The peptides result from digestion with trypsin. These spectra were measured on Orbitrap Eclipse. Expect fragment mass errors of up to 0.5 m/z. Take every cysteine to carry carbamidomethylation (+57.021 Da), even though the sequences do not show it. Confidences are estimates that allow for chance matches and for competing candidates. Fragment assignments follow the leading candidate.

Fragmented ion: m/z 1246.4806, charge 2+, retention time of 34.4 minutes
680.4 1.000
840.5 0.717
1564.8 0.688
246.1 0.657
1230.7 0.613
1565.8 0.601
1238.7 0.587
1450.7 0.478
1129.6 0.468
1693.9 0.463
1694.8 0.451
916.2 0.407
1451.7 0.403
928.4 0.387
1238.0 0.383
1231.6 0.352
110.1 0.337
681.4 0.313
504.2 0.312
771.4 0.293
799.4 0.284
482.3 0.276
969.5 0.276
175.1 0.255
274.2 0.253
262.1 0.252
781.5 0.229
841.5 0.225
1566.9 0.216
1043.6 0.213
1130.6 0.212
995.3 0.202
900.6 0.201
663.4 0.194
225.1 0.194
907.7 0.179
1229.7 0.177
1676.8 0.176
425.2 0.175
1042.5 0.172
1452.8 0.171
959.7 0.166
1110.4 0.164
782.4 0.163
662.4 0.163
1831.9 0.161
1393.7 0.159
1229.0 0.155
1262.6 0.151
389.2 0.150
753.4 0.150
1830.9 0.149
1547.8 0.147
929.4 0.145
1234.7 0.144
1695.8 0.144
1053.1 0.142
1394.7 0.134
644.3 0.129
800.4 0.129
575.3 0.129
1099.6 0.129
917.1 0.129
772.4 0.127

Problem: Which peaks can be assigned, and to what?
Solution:
m/z 175.1: y1 +R
m/z 262.1: y2 +S
m/z 425.2: y3 +Y
m/z 482.3: y4 +G
m/z 680.4: y6 +PT
m/z 840.5: y7 +C
m/z 969.5: y8 +E
m/z 1129.6: y9 +C
m/z 1230.7: y10 +T
m/z 1393.7: y11 +Y
m/z 1450.7: y12 +G
m/z 1564.8: y13 +N
m/z 1693.9: y14 +E
m/z 1830.9: y15 +H
m/z 916.2: y15²⁺
m/z 959.7: y16²⁺ +S
m/z 995.3: y17²⁺ +A
m/z 274.2: b2 +CI
m/z 389.2: b3 +D
m/z 504.2: b4 +D
m/z 575.3: b5 +A
m/z 662.4: b6 +S
m/z 799.4: b7 +H
m/z 928.4: b8 +E
m/z 1042.5: b9 +N
m/z 1099.6: b10 +G
m/z 1262.6: b11 +Y
m/z 663.4: y6-NH3
m/z 1547.8: y13-NH3
m/z 1043.6: y18-H2O²⁺
m/z 644.3: b6-H2O
m/z 781.5: b7-H2O
m/z 246.1: a2
m/z 771.4: a7
m/z 900.6: a8
m/z 1238.0: p-H2O²⁺
m/z 110.1: imm(H)
m/z 681.4: y6+i
m/z 800.4: b7+i
m/z 841.5: y7+i
m/z 929.4: b8+i
m/z 1130.6: y9+i
m/z 1231.6: y10+i
m/z 1394.7: y11+i
m/z 1451.7: y12+i
m/z 1565.8: y13+i
m/z 1694.8: y14+i
m/z 1831.9: y15+i

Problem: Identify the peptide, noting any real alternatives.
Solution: CIDDASHENGYTCECPTGYSR
Match probability: 99%
Close rivals: none in contention

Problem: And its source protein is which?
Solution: Micronemal protein 3 (MIC3, A0A7J6KDB0), residues 249 to 269; the same sequence is also encoded elsewhere (other genes: 2).

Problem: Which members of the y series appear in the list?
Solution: y1, y2, y3, y4, y6, y7, y8, y9, y10, y11, y12, y13, y14, y15, y16 and y17.